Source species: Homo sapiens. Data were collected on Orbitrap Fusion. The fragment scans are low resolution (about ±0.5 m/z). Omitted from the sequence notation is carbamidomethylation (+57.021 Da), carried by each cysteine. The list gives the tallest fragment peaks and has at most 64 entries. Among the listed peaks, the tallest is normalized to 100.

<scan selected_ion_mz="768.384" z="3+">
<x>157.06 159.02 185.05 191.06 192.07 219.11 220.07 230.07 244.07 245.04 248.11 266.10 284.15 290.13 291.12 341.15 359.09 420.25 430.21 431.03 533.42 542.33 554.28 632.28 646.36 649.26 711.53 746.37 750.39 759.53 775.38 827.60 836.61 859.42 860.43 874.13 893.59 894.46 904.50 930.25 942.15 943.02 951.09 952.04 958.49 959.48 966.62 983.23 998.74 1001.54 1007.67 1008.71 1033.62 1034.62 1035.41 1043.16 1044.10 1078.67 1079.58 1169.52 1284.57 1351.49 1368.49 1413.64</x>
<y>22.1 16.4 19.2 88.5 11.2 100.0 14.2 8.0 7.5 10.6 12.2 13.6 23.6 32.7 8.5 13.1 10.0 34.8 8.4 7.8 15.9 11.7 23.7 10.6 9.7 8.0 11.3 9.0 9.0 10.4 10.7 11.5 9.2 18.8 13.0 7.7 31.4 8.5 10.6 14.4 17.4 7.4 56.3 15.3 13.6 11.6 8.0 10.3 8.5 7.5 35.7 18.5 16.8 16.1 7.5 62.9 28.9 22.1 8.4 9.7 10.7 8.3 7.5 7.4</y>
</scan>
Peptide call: FAALDNEEEDK(+8.01)EEEIIK(+8.01)EK(+8.01) [0.99]
PTMs: a heavy SILAC label on K11, a heavy SILAC label on K17 and a heavy SILAC label on K19
Monoisotopic mass: 2302.1278 Da
Cleavages seen: 15 of 18
Protein: ATP-binding cassette sub-family F member 1 (ABCF1, Q8NE71)
Location: 193-211
Taxon: Homo sapiens
Annotated peaks: y2 284.15, y3 420.25, y4 533.42, y5 646.36, y6 775.38, y7 904.50, y8 1033.62, y10 1284.57, y11 1413.64, y13^2 836.61, y14^2 893.59, y15^2 951.09, y16^2 1007.67, y17^2 1043.16, y18^2 1078.67, b2 219.11, b3 290.13, b6 632.28, y2-18 266.10, y13-18^2 827.60, a2 191.06